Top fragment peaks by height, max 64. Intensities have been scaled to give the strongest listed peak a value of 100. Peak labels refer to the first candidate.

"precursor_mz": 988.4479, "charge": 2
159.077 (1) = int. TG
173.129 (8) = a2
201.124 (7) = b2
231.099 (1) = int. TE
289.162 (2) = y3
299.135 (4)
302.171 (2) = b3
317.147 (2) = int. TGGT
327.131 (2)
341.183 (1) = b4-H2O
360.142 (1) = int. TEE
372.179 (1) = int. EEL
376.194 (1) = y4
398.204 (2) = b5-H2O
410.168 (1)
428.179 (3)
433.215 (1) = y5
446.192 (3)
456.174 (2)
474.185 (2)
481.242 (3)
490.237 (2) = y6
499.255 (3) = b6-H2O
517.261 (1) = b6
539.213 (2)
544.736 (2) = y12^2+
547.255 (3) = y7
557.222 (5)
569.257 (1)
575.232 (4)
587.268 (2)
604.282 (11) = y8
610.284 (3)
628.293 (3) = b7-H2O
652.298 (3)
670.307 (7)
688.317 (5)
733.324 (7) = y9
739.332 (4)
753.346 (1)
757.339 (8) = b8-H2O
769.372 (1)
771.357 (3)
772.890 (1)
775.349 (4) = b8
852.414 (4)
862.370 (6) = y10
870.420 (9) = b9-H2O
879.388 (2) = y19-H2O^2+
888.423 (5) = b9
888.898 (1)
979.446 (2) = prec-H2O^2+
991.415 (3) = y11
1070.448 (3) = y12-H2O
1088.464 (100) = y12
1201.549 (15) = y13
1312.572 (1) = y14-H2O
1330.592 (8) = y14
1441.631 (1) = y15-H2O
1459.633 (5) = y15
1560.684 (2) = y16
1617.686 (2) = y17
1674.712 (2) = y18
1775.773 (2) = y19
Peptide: TVTGGTEELPEEEGGGGSGGR - 99%
Chemical formula: C78H126N24O36; Explained intensity: 78%; Backbone bonds with an ion: 17 of 20; Source protein: Mediator of RNA polymerase II transcription subunit 12 (MED12, Q93074); Position in protein: 1241-1261

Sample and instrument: Species: Homo sapiens. Acquired with HCD fragmentation.